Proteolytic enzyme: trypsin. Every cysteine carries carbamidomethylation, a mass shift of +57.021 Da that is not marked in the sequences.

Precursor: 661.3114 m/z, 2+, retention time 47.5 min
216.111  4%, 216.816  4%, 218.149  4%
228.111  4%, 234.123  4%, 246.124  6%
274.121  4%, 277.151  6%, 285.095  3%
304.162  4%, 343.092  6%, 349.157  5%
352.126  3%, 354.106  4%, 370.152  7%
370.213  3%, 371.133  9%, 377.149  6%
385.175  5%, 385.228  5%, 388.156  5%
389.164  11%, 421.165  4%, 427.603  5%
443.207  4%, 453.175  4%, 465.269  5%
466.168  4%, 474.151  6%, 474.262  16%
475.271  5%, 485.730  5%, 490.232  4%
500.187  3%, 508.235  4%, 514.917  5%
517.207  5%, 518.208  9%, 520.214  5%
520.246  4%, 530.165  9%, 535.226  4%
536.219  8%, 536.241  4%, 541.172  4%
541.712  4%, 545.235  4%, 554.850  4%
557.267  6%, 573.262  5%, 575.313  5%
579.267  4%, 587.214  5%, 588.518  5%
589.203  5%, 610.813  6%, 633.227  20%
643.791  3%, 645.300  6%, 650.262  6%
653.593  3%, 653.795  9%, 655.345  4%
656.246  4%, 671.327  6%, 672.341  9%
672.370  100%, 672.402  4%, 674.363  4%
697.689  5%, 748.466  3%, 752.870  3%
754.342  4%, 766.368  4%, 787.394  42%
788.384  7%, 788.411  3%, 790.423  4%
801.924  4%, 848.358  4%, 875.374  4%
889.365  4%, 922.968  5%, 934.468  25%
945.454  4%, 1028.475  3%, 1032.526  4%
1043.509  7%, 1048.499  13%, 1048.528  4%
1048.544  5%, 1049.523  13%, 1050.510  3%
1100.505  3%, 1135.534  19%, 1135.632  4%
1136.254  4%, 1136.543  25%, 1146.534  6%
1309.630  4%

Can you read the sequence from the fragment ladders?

The precursor's neutral mass is 1320.608 Da, given m/z 661.3114 and charge 2+.

y series (read from the C-terminus; start 19.018, water plus a proton):
y2 304.162: +285.144 = maybe E + R, or V + W; order not shown
y4 474.262: +170.100 = maybe A + V, or G + L/I; order not shown
y5 575.313: +101.051 = T
y6 672.370: +97.057 = P
y7 787.394: +115.024 = D
y8 934.468: +147.074 = F
y9 1048.499: +114.031 = N
y10 1135.534: +87.035 = S
From the last y ion to the intact peptide (MH+): 186.08 = W

b ladder, read from the N-terminal end, beginning with a proton (1.007):
b2 274.121: +273.114 = maybe C(+57.02) + L/I, or S + W; order not shown
b3 388.156: +114.035 = N
b4 535.226: +147.070 = F
b5 650.262: +115.036 = D
b7 848.358: +198.096 = maybe P + T; order not shown

Putting the steps together: WSNFDPT[gap 170.100][gap 285.144]. This is not a full sequence.

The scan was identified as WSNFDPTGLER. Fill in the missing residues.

170.100: GL, 170.106 by calculation
285.144: ER, 285.144 by calculation
Whole peptide: calculated 1320.610 Da, measured 1320.608.

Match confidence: 99%
Fragment matches:
| m/z | ion |
|---|---|
| 304.162 | y2 |
| 474.262 | y4 |
| 575.313 | y5 |
| 672.370 | y6 |
| 787.394 | y7 |
| 934.468 | y8 |
| 1048.499 | y9 |
| 1135.534 | y10 |
| 274.121 | b2 |
| 388.156 | b3 |
| 535.226 | b4 |
| 650.262 | b5 |
| 848.358 | b7 |
| 655.345 | y6-NH3 |
| 370.152 | b3-H2O |
| 371.133 | b3-NH3 |
| 518.208 | b4-NH3 |
| 633.227 | b5-NH3 |
| 246.124 | a2 |
| 377.149 | int(NFD) |
| 1136.543 | y10+i |